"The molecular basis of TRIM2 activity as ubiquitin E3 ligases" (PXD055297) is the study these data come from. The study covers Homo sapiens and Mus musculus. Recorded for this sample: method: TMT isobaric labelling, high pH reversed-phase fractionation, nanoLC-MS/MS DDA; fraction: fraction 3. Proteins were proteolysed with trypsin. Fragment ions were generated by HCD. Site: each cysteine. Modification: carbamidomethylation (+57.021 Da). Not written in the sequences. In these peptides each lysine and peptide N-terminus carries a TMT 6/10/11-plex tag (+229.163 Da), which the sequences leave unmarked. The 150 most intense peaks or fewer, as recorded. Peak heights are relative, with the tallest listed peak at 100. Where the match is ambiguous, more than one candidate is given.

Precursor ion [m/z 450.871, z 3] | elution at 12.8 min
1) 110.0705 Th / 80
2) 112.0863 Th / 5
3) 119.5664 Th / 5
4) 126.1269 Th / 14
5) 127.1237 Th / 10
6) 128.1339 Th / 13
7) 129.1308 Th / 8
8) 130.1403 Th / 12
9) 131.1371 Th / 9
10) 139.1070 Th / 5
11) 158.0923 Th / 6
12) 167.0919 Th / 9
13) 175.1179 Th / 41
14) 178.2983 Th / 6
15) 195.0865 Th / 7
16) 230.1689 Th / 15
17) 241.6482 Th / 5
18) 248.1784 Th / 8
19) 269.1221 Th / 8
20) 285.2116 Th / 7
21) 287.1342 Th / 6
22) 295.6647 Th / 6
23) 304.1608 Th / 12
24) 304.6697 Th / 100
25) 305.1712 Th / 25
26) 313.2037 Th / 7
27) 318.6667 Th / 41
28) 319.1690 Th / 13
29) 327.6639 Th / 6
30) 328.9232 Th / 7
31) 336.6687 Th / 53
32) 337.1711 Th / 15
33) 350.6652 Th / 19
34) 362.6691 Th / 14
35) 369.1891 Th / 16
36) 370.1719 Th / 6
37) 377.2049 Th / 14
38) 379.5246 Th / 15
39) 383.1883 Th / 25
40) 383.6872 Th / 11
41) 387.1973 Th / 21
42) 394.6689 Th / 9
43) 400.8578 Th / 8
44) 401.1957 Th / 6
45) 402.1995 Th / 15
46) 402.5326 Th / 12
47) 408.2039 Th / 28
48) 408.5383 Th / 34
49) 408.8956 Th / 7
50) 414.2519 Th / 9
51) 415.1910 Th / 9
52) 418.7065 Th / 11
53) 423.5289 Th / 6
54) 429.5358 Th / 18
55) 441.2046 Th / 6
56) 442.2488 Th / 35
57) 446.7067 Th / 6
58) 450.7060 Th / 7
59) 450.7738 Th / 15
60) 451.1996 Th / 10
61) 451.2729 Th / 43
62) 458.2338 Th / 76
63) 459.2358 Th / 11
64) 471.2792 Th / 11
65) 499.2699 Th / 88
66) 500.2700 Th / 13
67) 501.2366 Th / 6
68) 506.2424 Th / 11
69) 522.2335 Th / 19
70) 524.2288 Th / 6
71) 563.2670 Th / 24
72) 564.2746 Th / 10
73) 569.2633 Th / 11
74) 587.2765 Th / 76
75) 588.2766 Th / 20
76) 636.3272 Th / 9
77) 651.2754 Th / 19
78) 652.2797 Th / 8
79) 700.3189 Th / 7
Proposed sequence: M[+15.9949]EGHEAM[+15.9949]ER (high, 99%)
Mods: oxidation on M1 and oxidation on M7 | Matched intensity: 54% | Bond coverage: 7 of 8 | Order not shown by the fragments: A6-M7
Fragment assignments:
110.0705  immonium H
112.0863  immonium R-NH3
126.1269  reporter ion
127.1237  reporter ion
128.1339  reporter ion
129.1308  reporter ion
130.1403  reporter ion
131.1371  reporter ion
158.0923  y1-NH3
175.1179  y1
230.1689  tag ion
287.1342  y2-NH3
304.1608  y2
350.6652  b4++
362.6691  y6-CH4SO++
377.2049  b1
387.1973  y3-CH4SO
394.6689  y6++
415.1910  b5++
429.5358  precursor-CH4SO+++
442.2488  b2-CH4SO
458.2338  y4-CH4SO
459.2358  y4-CH4SO iso1
499.2699  b3-CH4SO
500.2700  b3-CH4SO iso1
506.2424  b2
522.2335  y4
524.2288  b7++
563.2670  b3
564.2746  b3 iso1
587.2765  y5-CH4SO
588.2766  y5-CH4SO iso1
636.3272  b4-CH4SO
651.2754  y5
652.2797  y5 iso1
700.3189  b4